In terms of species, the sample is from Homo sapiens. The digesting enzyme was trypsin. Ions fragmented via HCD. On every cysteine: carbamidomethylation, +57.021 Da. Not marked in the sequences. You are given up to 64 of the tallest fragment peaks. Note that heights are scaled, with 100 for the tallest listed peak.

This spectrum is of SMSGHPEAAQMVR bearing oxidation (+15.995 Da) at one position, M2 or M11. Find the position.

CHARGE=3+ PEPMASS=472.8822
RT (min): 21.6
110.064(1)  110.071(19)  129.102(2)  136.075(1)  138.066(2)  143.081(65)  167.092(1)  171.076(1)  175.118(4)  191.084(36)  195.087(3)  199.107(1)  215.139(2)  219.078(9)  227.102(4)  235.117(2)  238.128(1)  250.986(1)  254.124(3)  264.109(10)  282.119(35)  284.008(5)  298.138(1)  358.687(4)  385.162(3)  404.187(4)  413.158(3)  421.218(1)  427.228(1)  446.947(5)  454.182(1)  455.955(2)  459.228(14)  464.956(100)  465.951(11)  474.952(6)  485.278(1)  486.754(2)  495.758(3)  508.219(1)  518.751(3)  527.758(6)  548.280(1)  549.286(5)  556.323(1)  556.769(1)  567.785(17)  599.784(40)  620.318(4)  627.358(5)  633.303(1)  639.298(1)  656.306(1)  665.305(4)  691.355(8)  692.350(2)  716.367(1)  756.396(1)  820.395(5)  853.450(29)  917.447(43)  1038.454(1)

site: M11 | peptide: SMSGHPEAAQM(ox)VR. Modification at M11 explains y8++ at 459.228, y11++ at 599.784 and y8 at 917.447; modification at M2 does not.

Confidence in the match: 0.99
Assignments: 175.118 -> y1, 421.218 -> y3, 549.286 -> y4, 620.318 -> y5, 691.355 -> y6, 820.395 -> y7, 917.447 -> y8, 459.228 -> y8++, 527.758 -> y9++, 599.784 -> y11++, 665.305 -> y12++, 219.078 -> b2, 485.278 -> y4-CH4SO, 627.358 -> y6-CH4SO, 756.396 -> y7-CH4SO, 853.450 -> y8-CH4SO, 427.228 -> y8-CH4SO++, 495.758 -> y9-CH4SO++, 518.751 -> y9-H2O++, 567.785 -> y11-CH4SO++, 633.303 -> y12-CH4SO++, 656.306 -> y12-H2O++, 191.084 -> a2, 264.109 -> internal SGH-H2O, 282.119 -> internal SGH, 298.138 -> internal PEA, 413.158 -> internal MSGH, 110.071 -> immonium H